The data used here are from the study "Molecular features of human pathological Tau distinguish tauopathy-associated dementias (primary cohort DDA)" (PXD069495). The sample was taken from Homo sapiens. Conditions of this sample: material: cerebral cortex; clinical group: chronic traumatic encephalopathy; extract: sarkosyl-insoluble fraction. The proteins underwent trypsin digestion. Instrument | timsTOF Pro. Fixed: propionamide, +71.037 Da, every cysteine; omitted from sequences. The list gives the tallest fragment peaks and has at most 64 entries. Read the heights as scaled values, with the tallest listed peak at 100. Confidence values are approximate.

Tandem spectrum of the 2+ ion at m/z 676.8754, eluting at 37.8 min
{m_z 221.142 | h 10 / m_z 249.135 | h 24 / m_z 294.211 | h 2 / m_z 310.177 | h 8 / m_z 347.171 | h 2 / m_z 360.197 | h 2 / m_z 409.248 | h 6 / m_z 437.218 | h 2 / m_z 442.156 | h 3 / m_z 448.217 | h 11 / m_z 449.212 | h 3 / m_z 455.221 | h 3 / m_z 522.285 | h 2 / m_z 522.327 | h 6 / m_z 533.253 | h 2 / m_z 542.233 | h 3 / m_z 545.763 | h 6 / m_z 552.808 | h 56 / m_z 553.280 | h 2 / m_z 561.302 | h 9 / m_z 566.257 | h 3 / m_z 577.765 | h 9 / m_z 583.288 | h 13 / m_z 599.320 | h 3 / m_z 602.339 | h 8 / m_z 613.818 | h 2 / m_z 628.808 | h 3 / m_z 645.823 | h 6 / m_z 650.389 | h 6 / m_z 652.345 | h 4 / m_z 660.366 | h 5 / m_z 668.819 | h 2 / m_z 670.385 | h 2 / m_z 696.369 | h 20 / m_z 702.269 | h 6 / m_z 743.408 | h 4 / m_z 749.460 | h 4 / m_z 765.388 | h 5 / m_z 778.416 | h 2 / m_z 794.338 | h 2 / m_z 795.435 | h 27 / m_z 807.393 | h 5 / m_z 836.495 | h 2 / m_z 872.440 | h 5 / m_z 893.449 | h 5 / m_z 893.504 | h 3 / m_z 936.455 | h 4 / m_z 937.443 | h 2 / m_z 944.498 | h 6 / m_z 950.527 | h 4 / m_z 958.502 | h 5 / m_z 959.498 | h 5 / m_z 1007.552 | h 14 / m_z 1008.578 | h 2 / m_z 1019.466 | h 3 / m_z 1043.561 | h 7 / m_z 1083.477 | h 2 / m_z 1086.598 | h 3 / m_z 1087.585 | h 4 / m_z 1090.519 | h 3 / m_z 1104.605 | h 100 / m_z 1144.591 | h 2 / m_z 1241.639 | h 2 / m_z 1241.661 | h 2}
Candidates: no peptide assigned
Observed mass: 1351.736 Da